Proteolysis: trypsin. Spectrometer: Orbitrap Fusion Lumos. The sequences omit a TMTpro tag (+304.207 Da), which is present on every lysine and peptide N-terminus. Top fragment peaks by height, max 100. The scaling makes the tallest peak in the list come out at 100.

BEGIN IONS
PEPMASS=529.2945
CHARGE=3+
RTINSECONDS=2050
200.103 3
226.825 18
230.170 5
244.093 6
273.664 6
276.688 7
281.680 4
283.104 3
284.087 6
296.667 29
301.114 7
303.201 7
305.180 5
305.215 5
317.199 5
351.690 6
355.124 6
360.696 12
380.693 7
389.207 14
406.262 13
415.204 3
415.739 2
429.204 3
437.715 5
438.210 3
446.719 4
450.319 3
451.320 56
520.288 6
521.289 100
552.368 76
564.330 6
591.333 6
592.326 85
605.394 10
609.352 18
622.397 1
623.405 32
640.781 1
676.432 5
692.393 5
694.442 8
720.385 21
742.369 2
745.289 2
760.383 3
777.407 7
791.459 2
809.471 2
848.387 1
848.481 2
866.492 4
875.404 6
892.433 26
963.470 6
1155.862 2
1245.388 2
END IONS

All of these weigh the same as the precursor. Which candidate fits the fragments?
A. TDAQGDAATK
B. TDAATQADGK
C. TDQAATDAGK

Candidate A: TDAQGDAATK. Matching the b and y ions to the spectrum gives 14 for A, 4 for B and 5 for C.

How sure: confident, 99%
Interpreted peaks: internal-AQ 200.103, internal-GDA 244.093, y2++ 276.688, internal-QGD 301.114, y3-H2O++ 303.201, tag ion 305.215, b1 406.262, y1 451.320, b2 521.289, y2 552.368, a3 564.330, b3 592.326, y3-H2O 605.394, y3 623.405, y4-H2O 676.432, a4 692.393, y4 694.442, b4 720.385, b5-NH3 760.383, b5 777.407, y5-H2O 791.459, y5 809.471, y6-H2O 848.481, y6 866.492, b6-NH3 875.404, b6 892.433, b7 963.470